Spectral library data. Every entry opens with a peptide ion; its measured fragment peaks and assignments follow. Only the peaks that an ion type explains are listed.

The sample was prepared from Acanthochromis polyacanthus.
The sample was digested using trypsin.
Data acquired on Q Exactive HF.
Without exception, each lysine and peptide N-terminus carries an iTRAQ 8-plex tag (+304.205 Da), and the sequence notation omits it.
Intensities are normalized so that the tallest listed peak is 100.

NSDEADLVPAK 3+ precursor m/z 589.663
102.055 8 Imm-E
141.102 31 internal PA-CO
169.097 13 internal PA
187.072 4 internal AD
305.211 17 whole tag
419.251 17 b1
451.316 53 y1
506.283 4 b2
522.353 25 y2
619.407 79 y3
621.317 16 b3
750.356 13 b4
821.399 3 b5
936.418 100 b6
1049.503 27 b7
Probability correct: 99%